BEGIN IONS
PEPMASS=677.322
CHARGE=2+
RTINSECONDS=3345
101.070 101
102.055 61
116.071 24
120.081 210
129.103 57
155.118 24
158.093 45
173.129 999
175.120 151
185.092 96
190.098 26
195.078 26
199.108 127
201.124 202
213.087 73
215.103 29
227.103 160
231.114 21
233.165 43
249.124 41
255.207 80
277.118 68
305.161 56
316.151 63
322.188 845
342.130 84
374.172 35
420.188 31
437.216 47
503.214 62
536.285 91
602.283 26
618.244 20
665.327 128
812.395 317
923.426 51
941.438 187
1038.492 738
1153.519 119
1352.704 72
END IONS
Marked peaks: immonium E 102.06; immonium F 120.08; y1-NH3 158.09; a2 173.13; y1 175.12; int DP-CO 185.09; int PE-CO 199.11; b2 201.12; int DP 213.09; int VD 215.10; int PE 227.10; int EF-CO 249.12; int EF 277.12; y2-NH3 305.16; b3 316.15; y2 322.19; int DPE 342.13; int PEF 374.17; y3-NH3 420.19; y3 437.22; int PEFE 503.21; y4 536.29; int PEFEV 602.28; y5 665.33; y6 812.40; y7-H2O 923.43; y7 941.44; y8 1038.49; y9 1153.52
Top hit: TVDPEFEVDFR (99%)
Modified residues: none | Monoisotopic mass: 1352.6248 Da | Matched intensity: 91% | Cleavages seen: 9 of 10 | Protein: BMP family ABC transporter substrate-binding protein (tpn, A0A0B7GZX0) | Residues: 191-201 | Observed mass: 1352.629 Da | Order not shown by the fragments: T1-V2

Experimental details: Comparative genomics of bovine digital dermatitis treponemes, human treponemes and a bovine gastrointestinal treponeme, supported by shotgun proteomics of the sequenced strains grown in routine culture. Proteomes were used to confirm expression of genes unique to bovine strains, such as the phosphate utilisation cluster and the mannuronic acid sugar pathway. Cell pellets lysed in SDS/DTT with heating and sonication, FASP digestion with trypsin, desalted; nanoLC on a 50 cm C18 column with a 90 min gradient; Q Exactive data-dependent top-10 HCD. Sample conditions: material: cell pellet. The peptides result from digestion with trypsin. For these measurements the instrument was Q Exactive.